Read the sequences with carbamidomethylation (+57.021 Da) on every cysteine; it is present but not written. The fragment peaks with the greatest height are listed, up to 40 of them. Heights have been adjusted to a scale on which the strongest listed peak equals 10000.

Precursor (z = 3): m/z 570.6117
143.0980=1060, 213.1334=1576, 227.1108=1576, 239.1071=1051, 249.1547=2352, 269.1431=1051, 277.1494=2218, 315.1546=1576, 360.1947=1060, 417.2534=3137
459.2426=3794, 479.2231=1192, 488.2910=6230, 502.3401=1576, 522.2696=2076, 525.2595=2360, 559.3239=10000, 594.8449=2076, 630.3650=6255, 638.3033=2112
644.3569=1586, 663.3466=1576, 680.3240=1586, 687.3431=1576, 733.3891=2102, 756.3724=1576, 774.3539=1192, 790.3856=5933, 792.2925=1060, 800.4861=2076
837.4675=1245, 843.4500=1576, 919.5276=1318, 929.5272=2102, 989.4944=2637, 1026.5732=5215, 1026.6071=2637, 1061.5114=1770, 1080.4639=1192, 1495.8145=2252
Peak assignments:
m/z 277.15: b2
m/z 360.19: b3-H2O
m/z 417.25: y3
m/z 488.29: y4
m/z 559.32: y5
m/z 630.37: y6
m/z 644.36: b6-H2O
m/z 774.35: b7-NH3
m/z 790.39: y7
m/z 1080.46: b9
Suggested sequence: LYTVNAEECAAALER
Reliability: strong, 90%
Explained intensity: 40% | Neutral mass: 1708.813 Da

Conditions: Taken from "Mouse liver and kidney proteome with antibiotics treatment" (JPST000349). Sampled organism(s): Mus musculus. The study asks how dysbiosis (altered gut flora, for example after antibiotic treatment) changes protein levels in mouse liver and kidney, focusing on drug-metabolizing enzymes and transporters relevant to pharmacokinetics. Proteins were digested with trypsin. Spectra from TripleTOF 5600.